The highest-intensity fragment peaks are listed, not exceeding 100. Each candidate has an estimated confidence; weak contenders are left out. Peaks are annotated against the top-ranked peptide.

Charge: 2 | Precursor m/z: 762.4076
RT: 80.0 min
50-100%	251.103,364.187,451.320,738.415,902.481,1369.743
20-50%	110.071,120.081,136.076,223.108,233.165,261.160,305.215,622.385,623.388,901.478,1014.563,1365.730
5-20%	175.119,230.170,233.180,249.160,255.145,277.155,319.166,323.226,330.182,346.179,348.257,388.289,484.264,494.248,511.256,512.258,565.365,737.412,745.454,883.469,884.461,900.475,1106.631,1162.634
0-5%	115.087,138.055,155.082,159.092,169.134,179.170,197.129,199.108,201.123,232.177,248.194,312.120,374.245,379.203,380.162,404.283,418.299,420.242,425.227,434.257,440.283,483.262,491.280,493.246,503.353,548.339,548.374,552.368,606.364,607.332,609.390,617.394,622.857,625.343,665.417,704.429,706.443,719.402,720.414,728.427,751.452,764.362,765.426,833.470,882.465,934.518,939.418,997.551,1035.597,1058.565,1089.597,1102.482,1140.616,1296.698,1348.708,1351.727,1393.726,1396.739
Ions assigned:
b2	251.10
b3	364.19
y1	451.32
a2	223.11
immonium F	120.08
immonium Y	136.08
y3	622.39
cleaved tag	305.22
y4	737.41
y2	565.37
y5	900.48
b3-18	346.18
b4	511.26
IFI internal	374.25
b4-18	493.25
a4	483.26
y2-17	548.34
y5-18	882.47
y4-18	719.40
Peptide call: SYIFIYDGNK[TMTpro] [99%]
Modifications: a TMTpro tag on K10; Molecular formula: C66[13C]7H107N13[15N]2O20; Share of listed intensity explained: 39%; Cleavages seen: 8 of 9; Species: Rattus norvegicus; Precursor neutral mass: 1522.801 Da

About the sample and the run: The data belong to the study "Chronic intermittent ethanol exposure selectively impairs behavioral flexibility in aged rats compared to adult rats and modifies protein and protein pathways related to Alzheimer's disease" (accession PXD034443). This one is from Rattus norvegicus. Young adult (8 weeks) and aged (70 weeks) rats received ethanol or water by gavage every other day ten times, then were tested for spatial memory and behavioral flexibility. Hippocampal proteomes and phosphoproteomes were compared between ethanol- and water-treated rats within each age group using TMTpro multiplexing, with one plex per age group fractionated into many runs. Experimental condition: material: hippocampus; time: young adult (8 weeks old at start); tmt mix: ethanol gavage and water gavage rats; fraction: 3. For digestion, trypsin was used. Run on Q Exactive HF.